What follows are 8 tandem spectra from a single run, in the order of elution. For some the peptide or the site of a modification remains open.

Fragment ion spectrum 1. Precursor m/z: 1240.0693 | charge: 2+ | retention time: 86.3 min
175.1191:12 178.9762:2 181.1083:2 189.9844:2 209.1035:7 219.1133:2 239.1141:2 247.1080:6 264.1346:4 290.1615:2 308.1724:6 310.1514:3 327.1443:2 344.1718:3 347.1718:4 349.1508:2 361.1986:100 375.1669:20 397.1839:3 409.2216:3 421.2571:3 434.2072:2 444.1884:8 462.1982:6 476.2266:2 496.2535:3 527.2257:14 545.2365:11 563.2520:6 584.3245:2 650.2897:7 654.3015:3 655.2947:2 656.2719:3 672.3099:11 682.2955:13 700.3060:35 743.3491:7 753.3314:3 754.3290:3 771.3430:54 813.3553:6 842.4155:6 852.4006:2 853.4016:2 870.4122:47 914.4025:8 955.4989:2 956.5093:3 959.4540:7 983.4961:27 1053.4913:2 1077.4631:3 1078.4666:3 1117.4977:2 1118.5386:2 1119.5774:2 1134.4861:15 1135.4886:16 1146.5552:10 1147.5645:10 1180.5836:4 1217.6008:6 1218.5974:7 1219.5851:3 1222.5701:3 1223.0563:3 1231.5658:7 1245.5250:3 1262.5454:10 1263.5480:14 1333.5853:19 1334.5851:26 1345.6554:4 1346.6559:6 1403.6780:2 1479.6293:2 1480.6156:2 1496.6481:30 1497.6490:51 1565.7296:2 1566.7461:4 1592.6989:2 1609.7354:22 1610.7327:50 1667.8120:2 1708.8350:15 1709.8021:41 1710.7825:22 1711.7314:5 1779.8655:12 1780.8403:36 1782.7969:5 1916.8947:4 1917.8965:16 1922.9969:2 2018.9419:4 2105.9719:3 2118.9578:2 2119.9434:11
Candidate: [Delta:H(2)C(2)]-YGQSTHAVIYAQGYTYSSDWR
Conf.: 0.85
Precursor neutral mass: 2478.124 Da
Peak identities: 175.12 = y1, 361.20 = y2, 476.23 = y3, 650.29 = y5, 813.36 = y6, 914.40 = y7, 1077.46 = y8, 1134.49 = y9, 1262.55 = y10, 1333.59 = y11, 1496.65 = y12, 1609.74 = y13, 247.11 = b2, 375.17 = b3, 462.20 = b4, 563.25 = b5, 700.31 = b6, 771.34 = b7, 870.41 = b8, 983.50 = b9, 1146.56 = b10, 1217.60 = b11, 1345.66 = b12, 1565.73 = b14, 1916.89 = b17, 2118.96 = b19, 344.17 = y2-NH3, 1245.53 = y10-NH3, 1479.63 = y12-NH3, 1592.70 = y13-NH3, 444.19 = b4-H2O, 545.24 = b5-H2O, 682.30 = b6-H2O, 753.33 = b7-H2O, 852.40 = b8-H2O, 219.11 = a2, 347.17 = a3, 434.21 = a4, 672.31 = a6, 743.35 = a7, 842.42 = a8, 955.50 = a9, 1231.57 = precursor-NH3++, 181.11 = int(HA-CO), 209.10 = int(HA), 239.11 = int(TH), 308.17 = int(HAV), 310.15 = int(THA), 349.15 = int(QGY), 397.18 = int(STHA), 409.22 = int(THAV), 421.26 = int(HAVI), 956.51 = a9 13C, 1078.47 = y8 13C, 1135.49 = y9 13C, 1147.56 = b10 13C, 1218.60 = b11 13C, 1263.55 = y10 13C, 1334.59 = y11 13C, 1497.65 = y12 13C

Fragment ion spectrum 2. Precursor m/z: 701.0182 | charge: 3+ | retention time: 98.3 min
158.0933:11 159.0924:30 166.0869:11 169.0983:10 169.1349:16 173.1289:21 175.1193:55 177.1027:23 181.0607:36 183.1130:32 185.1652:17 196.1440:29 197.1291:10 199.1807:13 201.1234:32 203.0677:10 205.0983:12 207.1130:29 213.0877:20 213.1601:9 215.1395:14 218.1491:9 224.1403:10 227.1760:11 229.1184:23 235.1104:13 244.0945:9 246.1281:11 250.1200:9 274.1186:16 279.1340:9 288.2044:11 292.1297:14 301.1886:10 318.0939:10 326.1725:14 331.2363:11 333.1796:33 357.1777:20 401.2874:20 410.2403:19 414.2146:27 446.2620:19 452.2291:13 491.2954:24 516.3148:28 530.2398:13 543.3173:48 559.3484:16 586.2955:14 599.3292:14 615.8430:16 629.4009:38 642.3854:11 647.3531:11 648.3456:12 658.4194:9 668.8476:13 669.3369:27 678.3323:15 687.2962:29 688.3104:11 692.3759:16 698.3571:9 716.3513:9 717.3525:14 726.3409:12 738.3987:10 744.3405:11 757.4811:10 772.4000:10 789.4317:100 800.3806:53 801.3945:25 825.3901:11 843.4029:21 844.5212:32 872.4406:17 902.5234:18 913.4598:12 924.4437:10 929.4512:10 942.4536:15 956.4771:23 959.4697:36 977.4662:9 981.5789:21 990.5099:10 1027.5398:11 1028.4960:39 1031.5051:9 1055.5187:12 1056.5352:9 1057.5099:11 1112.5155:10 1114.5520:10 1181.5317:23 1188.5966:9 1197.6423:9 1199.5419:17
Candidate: KQEDDALIDLSDDVPDIAK at M+1
Conf.: 0.99
Chemical formula: C89H146N22O36 | Precursor neutral mass: 2100.033 Da (M+1 peak)
Peak identities: 218.15 = y2, 331.24 = y3, 446.26 = y4, 543.32 = y5, 642.39 = y6, 872.44 = y8, 959.47 = y9, 687.30 = b6, 800.38 = b7, 913.46 = b8, 1028.50 = b9, 977.47 = b18++, 201.12 = y2-NH3, 942.45 = y9-NH3, 1055.52 = y10-NH3

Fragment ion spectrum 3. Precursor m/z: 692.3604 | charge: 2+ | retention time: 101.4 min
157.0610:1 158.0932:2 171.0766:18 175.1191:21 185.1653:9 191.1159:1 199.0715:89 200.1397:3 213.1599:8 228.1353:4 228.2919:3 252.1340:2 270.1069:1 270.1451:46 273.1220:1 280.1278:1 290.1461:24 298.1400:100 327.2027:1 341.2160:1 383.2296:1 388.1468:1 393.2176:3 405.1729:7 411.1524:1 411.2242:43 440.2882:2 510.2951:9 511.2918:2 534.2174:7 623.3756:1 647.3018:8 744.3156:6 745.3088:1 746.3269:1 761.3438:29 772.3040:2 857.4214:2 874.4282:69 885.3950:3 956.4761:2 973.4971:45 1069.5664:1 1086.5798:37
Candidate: [Delta:H(2)C(2)]-DGVLVINIEDDR
Conf.: 0.85
Precursor neutral mass: 1382.706 Da
Peak identities: 175.12 = y1, 290.15 = y2, 405.17 = y3, 534.22 = y4, 647.30 = y5, 761.34 = y6, 874.43 = y7, 973.50 = y8, 1086.58 = y9, 199.07 = b2, 298.14 = b3, 411.22 = b4, 510.30 = b5, 623.38 = b6, 158.09 = y1-NH3, 273.12 = y2-NH3, 388.15 = y3-NH3, 744.32 = y6-NH3, 956.48 = y8-NH3, 280.13 = b3-H2O, 393.22 = b4-H2O, 171.08 = a2, 270.15 = a3, 383.23 = a4, 185.17 = int(VL-CO), 200.14 = int(IN-CO), 213.16 = int(VL), 228.14 = int(IN), 327.20 = int(VIN), 341.22 = int(INI), 440.29 = int(LVIN)

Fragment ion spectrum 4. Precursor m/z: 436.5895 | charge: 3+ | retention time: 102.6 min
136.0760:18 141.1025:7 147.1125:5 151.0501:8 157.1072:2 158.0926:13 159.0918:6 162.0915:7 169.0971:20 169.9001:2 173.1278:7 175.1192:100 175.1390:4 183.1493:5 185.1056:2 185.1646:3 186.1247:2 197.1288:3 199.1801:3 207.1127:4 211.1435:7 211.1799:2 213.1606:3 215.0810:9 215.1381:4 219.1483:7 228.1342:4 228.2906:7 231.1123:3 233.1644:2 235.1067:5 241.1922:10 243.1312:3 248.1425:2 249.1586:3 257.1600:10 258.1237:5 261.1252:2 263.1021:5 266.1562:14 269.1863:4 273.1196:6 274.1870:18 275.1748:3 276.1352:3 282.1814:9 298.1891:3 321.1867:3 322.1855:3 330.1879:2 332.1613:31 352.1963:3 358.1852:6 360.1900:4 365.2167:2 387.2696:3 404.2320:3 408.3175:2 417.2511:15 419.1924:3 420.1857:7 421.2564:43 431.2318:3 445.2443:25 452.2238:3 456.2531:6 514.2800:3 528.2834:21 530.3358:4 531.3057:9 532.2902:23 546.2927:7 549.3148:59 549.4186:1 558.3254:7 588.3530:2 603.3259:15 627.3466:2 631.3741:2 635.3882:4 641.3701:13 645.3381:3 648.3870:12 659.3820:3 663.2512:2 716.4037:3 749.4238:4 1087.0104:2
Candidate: LPAYLTVQFVR at M+1
Conf.: 0.99
Chemical formula: C63H99N15O15 | Precursor neutral mass: 1306.747 Da (M+1 peak)
Peak identities: 175.12 = y1, 274.19 = y2, 421.26 = y3, 549.31 = y4, 648.39 = y5, 749.42 = y6, 211.14 = b2, 282.18 = b3, 445.24 = b4, 558.33 = b5, 659.38 = b6, 157.11 = y1-H2O, 158.09 = y1-NH3, 257.16 = y2-NH3, 404.23 = y3-NH3, 531.31 = y4-H2O, 532.29 = y4-NH3, 641.37 = b6-H2O, 183.15 = a2, 417.25 = a4, 530.34 = a5, 141.10 = int(PA-CO), 169.10 = int(PA), 197.13 = int(LT-H2O), 207.11 = int(AY-CO), 215.14 = int(LT), 228.13 = int(VQ), 235.11 = int(AY), 276.14 = int(QF), 332.16 = int(PAY), 546.29 = int(PAYLT), 136.08 = immonium Y

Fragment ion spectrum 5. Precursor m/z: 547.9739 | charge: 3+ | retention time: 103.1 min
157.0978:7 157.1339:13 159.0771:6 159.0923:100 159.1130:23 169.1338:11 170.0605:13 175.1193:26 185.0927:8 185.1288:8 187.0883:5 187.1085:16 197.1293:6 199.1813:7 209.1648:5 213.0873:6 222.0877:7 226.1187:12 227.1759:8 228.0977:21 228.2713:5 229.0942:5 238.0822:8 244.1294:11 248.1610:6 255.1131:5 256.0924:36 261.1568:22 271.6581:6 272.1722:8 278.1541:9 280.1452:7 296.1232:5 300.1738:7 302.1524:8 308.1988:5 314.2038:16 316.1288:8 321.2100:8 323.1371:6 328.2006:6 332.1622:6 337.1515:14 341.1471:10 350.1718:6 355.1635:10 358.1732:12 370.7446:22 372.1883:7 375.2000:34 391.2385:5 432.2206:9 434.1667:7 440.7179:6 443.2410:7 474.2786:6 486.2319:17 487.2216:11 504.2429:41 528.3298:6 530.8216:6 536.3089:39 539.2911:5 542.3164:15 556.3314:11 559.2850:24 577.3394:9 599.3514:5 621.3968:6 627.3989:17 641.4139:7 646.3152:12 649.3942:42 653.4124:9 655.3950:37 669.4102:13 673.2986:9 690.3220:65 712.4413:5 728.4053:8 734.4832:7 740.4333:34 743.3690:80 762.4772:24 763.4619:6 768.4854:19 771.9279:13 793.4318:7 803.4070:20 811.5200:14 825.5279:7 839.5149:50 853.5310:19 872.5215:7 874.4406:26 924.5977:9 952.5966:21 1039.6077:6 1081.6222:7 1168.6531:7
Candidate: [Delta:H(2)C(2)]-PLAIDLLHPSPASER
Conf.: 0.85
Precursor neutral mass: 1640.900 Da
Peak identities: 175.12 = y1, 559.29 = y5, 280.15 = y5++, 646.32 = y6, 743.37 = y7, 372.19 = y7++, 440.72 = y8++, 308.20 = b3, 536.31 = b5, 649.39 = b6, 762.48 = b7, 542.32 = b10++, 209.16 = a2, 621.40 = a6, 734.48 = a7

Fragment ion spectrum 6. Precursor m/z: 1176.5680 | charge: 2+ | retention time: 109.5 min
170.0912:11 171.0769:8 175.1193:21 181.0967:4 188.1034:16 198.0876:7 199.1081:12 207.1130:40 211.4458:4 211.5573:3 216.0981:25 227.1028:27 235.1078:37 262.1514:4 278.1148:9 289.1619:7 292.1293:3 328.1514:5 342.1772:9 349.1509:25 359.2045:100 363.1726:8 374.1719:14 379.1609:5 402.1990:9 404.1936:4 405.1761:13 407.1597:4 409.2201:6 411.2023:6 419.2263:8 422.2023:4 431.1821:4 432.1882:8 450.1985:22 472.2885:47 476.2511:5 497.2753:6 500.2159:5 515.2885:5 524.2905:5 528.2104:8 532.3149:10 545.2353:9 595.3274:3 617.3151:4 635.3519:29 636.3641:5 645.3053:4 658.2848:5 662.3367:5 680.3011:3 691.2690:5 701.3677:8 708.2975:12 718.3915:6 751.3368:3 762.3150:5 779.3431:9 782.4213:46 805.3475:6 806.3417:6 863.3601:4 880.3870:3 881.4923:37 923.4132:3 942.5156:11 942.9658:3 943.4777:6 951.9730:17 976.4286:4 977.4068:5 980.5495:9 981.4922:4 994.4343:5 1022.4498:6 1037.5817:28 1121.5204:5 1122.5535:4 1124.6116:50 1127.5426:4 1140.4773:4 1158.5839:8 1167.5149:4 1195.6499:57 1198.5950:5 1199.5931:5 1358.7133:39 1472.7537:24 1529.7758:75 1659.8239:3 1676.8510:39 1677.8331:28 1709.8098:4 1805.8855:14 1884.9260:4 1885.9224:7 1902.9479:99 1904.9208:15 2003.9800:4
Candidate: AYNTPEFGNYASGVVFYLPSR
Conf.: 0.99
Chemical formula: C110H154N26O32 | Precursor neutral mass: 2351.121 Da
Peak identities: 175.12 = y1, 262.15 = y2, 359.20 = y3, 472.29 = y4, 635.35 = y5, 782.42 = y6, 881.49 = y7, 980.55 = y8, 1037.58 = y9, 1124.61 = y10, 1195.65 = y11, 1358.71 = y12, 1472.75 = y13, 1529.78 = y14, 1676.85 = y15, 1805.89 = y16, 1902.95 = y17, 951.97 = y17++, 2003.98 = y18, 235.11 = b2, 349.15 = b3, 450.20 = b4, 880.39 = b8, 994.43 = b9, 342.18 = y3-NH3, 1659.82 = y15-NH3, 1884.93 = y17-H2O, 1885.92 = y17-NH3, 942.97 = y17-H2O++, 432.19 = b4-H2O, 658.28 = b6-H2O, 805.35 = b7-H2O, 806.34 = b7-NH3, 863.36 = b8-NH3, 977.41 = b9-NH3, 207.11 = a2, 422.20 = a4, 181.10 = int(TP-H2O), 188.10 = int(NT-CO), 198.09 = int(NT-H2O), 199.11 = int(TP), 216.10 = int(NT), 227.10 = int(PE), 278.11 = int(YN), 328.15 = int(TPE), 374.17 = int(PEF), 379.16 = int(YNT), 545.24 = int(PEFGN), 708.30 = int(PEFGNY)

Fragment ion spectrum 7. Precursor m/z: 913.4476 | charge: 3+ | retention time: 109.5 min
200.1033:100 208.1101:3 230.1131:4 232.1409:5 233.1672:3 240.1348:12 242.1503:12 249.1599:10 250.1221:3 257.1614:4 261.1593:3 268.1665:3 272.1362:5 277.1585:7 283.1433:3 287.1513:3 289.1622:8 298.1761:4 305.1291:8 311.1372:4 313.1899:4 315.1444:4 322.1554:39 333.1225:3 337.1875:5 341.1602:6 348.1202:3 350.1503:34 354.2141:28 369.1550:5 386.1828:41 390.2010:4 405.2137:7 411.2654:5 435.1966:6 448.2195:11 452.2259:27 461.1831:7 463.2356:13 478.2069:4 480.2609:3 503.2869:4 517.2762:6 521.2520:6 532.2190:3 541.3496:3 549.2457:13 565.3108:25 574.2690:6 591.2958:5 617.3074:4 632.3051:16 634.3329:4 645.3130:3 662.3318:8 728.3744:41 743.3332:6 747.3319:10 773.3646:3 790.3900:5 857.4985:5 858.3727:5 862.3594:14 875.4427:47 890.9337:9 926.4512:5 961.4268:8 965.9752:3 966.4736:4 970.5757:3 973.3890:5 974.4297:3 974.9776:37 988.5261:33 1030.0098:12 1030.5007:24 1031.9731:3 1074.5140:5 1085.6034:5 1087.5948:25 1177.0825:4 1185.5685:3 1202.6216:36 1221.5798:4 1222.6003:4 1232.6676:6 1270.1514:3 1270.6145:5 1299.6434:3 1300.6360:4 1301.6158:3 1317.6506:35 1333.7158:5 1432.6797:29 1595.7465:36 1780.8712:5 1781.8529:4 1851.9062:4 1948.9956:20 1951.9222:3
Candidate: AQWYLQPAK[Carboxymethyl]YDNDVLFYIYNR
Conf.: 0.70
Precursor neutral mass: 2737.321 Da
Peak identities: 289.16 = y2, 452.23 = y3, 565.31 = y4, 728.37 = y5, 875.44 = y6, 988.53 = y7, 1087.59 = y8, 1202.62 = y9, 1780.87 = y13, 890.93 = y13++, 1851.91 = y14, 926.45 = y14++, 974.98 = y15++, 1177.08 = y18++, 200.10 = b2, 386.18 = b3, 549.25 = b4, 662.33 = b5, 790.39 = b6, 272.14 = y2-NH3, 435.20 = y3-NH3, 1299.64 = y10-NH3, 965.98 = y15-H2O++, 1030.01 = y16-H2O++, 1030.50 = y16-NH3++, 369.16 = b3-NH3, 532.22 = b4-NH3, 773.36 = b6-NH3, 521.25 = a4, 634.33 = a5, 233.17 = int(LF-CO), 242.15 = int(LQ), 261.16 = int(LF), 283.14 = int(FY-CO), 287.15 = int(QW-CO), 311.14 = int(FY), 315.14 = int(QW), 322.16 = int(WY-CO), 350.15 = int(WY), 405.21 = int(YLQ), 463.24 = int(WYL), 478.21 = int(QWY), 591.30 = int(QWYL), 747.33 = int(PAK[Carboxymethyl]YDN), 966.47 = y15-H2O++ 13C, 1300.64 = y10-NH3 13C

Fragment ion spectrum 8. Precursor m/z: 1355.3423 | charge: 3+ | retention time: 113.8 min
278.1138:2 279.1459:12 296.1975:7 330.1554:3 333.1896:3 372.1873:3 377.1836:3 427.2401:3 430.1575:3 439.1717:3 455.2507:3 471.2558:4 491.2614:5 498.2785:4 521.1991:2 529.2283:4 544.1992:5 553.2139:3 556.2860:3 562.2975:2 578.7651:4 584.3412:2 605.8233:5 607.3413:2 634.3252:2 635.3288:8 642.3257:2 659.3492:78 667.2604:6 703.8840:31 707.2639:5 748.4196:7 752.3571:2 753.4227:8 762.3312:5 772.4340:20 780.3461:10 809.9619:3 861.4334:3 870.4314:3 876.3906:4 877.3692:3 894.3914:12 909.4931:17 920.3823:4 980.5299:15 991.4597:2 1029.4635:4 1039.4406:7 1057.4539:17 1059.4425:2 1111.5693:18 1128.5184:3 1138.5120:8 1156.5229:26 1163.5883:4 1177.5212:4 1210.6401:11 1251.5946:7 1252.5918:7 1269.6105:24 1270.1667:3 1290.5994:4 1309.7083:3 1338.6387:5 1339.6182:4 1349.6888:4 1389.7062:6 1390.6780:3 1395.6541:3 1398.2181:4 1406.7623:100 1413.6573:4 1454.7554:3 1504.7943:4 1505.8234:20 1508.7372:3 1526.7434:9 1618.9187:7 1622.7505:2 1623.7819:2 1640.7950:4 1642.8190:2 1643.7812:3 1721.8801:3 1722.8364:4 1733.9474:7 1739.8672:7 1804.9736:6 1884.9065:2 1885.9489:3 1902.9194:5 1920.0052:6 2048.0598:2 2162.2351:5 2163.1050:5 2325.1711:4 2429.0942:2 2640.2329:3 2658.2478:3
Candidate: [Acetyl]-HVC[Carbamidomethyl]NNLNYVISGINVYNQDADIVPVVMAHLPAGTSAR
Conf.: 0.60
Precursor neutral mass: 4063.005 Da
Peak identities: 333.19 = y3, 491.26 = y5, 562.30 = y6, 659.35 = y7, 772.43 = y8, 909.49 = y9, 455.25 = y9++, 980.53 = y10, 1111.57 = y11, 556.29 = y11++, 1210.64 = y12, 605.82 = y12++, 1309.71 = y13, 1406.76 = y14, 703.88 = y14++, 1505.82 = y15, 753.42 = y15++, 1618.92 = y16, 809.96 = y16++, 1733.95 = y17, 1804.97 = y18, 1920.01 = y19, 2048.06 = y20, 2325.17 = y22, 1398.22 = y27++, 1454.76 = y28++, 279.15 = b2, 439.17 = b3, 553.21 = b4, 667.26 = b5, 780.35 = b6, 894.39 = b7, 1057.45 = b8, 529.23 = b8++, 1156.52 = b9, 578.77 = b9++, 1269.61 = b10, 1413.66 = b12, 1526.74 = b13, 1640.80 = b14, 1739.87 = b15, 870.43 = b15++, 1902.92 = b16, 2658.25 = b23, 642.33 = y7-NH3, 762.33 = b6-H2O, 876.39 = b7-H2O, 877.37 = b7-NH3, 1039.44 = b8-H2O, 1138.51 = b9-H2O, 1251.59 = b10-H2O, 1252.59 = b10-NH3, 1338.64 = b11-H2O, 1339.62 = b11-NH3, 1395.65 = b12-H2O, 1508.74 = b13-H2O, 1623.78 = b14-NH3, 1722.84 = b15-NH3, 861.43 = b15-H2O++, 1884.91 = b16-H2O, 2429.09 = b21-NH3, 2640.23 = b23-H2O, 752.36 = a6, 1029.46 = a8, 278.11 = int(NY), 296.20 = int(VPV), 372.19 = int(SGIN), 377.18 = int(NYV), 427.24 = int(PVVM), 430.16 = int(QDAD), 498.28 = int(PVVMA), 521.20 = int(YNQD)

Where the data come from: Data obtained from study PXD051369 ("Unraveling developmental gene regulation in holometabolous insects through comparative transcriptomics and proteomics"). Sample from Bombyx mori. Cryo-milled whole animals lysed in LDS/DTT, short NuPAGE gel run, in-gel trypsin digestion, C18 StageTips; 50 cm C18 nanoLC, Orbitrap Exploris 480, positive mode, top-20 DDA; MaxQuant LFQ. Conditions of this sample: material: whole animal; time: egg, freshly laid (white); stage: egg. Protease for the digest: trypsin. Mass spectrometer Orbitrap Exploris 480, fragmentation HCD.